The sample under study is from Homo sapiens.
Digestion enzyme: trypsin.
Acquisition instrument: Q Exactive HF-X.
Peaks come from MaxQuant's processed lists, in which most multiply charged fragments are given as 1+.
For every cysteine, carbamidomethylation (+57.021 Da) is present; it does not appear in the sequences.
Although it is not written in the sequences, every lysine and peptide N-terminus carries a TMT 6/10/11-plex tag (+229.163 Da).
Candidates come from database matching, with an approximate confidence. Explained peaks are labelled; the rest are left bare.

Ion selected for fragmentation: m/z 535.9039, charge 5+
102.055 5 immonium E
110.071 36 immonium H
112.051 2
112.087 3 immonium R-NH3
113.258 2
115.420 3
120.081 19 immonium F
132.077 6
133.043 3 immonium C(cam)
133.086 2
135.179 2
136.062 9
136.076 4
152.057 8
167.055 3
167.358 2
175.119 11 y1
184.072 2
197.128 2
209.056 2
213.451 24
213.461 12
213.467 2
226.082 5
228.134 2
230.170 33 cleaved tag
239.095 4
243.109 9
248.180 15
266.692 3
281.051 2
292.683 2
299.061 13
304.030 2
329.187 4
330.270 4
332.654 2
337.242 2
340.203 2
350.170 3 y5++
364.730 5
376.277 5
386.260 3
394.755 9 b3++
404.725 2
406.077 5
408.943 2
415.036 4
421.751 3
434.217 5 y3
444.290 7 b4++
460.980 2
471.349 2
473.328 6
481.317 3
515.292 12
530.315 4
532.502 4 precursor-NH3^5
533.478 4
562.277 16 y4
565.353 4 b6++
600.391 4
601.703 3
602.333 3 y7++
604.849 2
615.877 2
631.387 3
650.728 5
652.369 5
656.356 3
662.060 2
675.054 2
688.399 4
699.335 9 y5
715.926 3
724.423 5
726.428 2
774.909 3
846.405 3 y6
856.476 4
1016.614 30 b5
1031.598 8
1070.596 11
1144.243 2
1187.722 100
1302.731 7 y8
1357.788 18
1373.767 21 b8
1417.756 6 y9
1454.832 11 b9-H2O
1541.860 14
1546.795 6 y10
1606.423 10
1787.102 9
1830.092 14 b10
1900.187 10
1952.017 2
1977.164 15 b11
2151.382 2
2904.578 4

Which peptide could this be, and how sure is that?
NKSVELEDVKFHQCVR - 0.99